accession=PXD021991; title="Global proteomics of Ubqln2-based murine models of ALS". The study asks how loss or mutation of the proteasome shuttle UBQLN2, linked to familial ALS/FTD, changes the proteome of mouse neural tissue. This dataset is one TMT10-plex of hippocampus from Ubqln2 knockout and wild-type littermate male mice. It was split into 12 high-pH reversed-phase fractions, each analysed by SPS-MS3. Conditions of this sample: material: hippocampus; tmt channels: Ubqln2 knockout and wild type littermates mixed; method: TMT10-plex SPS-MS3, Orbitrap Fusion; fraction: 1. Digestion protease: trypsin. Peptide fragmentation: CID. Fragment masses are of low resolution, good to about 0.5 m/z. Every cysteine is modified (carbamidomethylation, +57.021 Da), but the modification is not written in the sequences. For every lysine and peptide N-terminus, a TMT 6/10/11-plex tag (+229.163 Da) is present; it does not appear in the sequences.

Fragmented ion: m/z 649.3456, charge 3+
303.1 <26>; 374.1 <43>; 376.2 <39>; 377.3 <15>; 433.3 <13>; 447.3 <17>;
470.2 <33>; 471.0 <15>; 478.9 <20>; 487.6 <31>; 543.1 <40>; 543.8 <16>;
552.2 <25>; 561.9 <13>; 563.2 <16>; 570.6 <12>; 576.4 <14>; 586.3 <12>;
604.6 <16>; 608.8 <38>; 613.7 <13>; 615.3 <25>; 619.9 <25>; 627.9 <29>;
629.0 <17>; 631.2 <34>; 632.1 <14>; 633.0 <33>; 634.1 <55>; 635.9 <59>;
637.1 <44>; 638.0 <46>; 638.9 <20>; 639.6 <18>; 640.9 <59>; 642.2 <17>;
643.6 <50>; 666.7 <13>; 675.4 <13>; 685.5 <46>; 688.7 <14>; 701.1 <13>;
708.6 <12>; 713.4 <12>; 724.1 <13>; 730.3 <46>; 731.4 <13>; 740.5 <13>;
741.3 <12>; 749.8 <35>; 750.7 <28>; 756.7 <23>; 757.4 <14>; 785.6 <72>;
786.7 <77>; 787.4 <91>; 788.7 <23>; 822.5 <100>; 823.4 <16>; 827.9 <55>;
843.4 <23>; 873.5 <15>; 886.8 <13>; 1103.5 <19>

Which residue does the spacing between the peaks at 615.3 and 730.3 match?
Observed 115.0, residue mass 115.0, matched to aspartate (D).

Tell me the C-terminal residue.
R (arginine).

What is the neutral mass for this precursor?
Evaluating 3 × (m/z − 1.00728) gives 1945.015 Da.

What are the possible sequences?
LCQELTEIDQLAQR
How sure: 99%

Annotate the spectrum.
y2 = 303.1, y3 = 374.1, b7++ = 552.2, b8++ = 608.8, y5 = 615.3, b3 = 631.2, b3 isotope = 632.1, precursor-H2O+++ = 643.6, b9++ = 666.7, y6 = 730.3, y6 isotope = 731.4, b11++ = 786.7, b12++ = 822.5, y7 = 843.4, b5 = 873.5, b13++ = 886.8, b7 = 1103.5

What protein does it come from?
Centrosomal protein of 135 kDa (Cep135, Q6P5D4, Mus musculus), residues 315 to 328.

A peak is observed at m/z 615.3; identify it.
The ion observed at m/z 615.3 is y5. It represents the last 5 residues (QLAQR), charge 1+.

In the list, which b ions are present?
b3, b5, b7, b8, b9, b11, b12 and b13.